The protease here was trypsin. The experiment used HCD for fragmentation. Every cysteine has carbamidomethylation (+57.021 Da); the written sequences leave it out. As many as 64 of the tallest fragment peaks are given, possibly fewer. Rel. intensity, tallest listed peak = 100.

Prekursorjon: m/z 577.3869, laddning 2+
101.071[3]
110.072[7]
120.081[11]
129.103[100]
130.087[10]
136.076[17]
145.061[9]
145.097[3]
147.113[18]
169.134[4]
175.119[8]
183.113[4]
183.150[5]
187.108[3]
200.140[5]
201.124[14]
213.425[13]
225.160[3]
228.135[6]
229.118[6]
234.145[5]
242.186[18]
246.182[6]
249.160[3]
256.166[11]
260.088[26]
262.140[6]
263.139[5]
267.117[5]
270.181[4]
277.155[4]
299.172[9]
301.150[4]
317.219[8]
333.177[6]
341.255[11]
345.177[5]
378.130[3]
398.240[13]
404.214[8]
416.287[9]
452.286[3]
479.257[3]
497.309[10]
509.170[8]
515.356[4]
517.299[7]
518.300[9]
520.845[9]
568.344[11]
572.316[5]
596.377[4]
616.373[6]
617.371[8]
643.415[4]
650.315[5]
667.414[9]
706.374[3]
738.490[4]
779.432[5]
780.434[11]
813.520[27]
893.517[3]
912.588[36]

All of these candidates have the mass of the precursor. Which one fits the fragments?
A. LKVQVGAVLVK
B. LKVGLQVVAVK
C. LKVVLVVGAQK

B; LKVGLQVVAVK. Matched b and y ions stand at 7 for A, 12 for B and 6 for C.

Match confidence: 99%
Assigned peaks:
- 101.071: immonium Q
- 129.103: y1-H2O
- 130.087: y1-NH3
- 147.113: y1
- 225.160: b2-NH3
- 242.186: b2
- 246.182: y2
- 270.181: VGL internal
- 299.172: GLQ internal
- 317.219: y3
- 341.255: b3
- 398.240: VGLQ internal
- 416.287: y4
- 515.356: y5
- 520.845: y10++
- 643.415: y6
- 738.490: b7
- 813.520: y8
- 912.588: y9